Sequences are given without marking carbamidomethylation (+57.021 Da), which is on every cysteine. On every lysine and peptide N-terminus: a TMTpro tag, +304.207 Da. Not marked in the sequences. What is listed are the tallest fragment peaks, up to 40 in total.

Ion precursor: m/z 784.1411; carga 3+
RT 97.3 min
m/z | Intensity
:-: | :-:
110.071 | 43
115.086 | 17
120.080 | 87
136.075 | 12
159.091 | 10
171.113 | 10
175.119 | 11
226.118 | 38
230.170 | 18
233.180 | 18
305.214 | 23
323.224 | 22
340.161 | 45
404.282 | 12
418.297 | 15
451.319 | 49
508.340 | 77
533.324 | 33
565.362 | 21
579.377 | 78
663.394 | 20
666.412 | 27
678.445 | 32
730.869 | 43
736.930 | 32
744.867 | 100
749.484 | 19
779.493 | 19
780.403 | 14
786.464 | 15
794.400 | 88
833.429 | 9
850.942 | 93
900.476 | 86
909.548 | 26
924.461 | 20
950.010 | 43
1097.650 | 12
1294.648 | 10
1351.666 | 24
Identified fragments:
y1 +K 451.319
y2 +G 508.340
y3 +G 565.362
y4 +T 666.412
y5 +I 779.493
y14 2+ 909.548
b1 +L 418.297
b2 +D 533.324
b9 2+ 663.394
b10 2+ +F 736.930
b11 2+ +V 786.464
immonium F 120.080
intact tag 305.214
Putative IDs:
* LDQRVPQIAFVITGGK (prob. 0.99)
Molecular formula: C95[13C]14H182N24[15N]4O28 | Calculated monoisotopic mass: 2349.4029 Da | Error: -0.6 ppm | Matched intensity: 32% | Bonds covered: 9 of 15 | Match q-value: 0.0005 | Source protein: Collagen alpha-3(VI) chain (COL6A3, P12111) | Location: 1739-1754 | Protein's organism: Homo sapiens | Neutral mass: 2349.401 Da

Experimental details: Sample organism: Homo sapiens. The proteins underwent trypsin digestion. The measurements used Orbitrap Exploris 480 as the mass spectrometer and HCD for fragmentation.